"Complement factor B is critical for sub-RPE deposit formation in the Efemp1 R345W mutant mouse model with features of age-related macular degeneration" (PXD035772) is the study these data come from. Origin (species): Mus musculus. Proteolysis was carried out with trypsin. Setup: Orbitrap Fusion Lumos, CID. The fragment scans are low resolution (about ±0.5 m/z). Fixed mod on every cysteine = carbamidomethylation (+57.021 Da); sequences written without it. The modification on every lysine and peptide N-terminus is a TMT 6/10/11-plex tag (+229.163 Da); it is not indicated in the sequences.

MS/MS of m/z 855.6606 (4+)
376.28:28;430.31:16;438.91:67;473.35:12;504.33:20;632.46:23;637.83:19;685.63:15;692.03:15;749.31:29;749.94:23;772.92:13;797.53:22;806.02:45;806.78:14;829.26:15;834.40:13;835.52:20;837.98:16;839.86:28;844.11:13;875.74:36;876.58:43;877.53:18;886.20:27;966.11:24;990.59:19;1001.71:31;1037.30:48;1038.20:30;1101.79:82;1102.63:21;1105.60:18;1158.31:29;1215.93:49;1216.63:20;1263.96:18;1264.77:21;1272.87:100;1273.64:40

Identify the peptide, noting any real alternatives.
#1 ASHLGSELGGTEELCCAAELDNPM[Oxidation]QQK 0.99

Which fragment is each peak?
mz,ion
1272.87,b22(2+)
1101.79,b19(2+)
438.91,y5(2+)
1215.93,b21(2+)
1037.30,b18(2+)
806.02,b14(2+)
876.58,y5
1001.71,b17(2+)
749.31,b13(2+)
1158.31,b20(2+)
376.28,y1
886.20,b15(2+)
966.11,b16(2+)
632.46,y3
504.33,y2
990.59,y6
877.53,y5 13C
1105.60,y7

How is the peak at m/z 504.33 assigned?
m/z 504.33 is labelled y2, which refers to the last 2 residues (QK), charge 1+.

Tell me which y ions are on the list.
y1, y2, y3, y5, y6 and y7.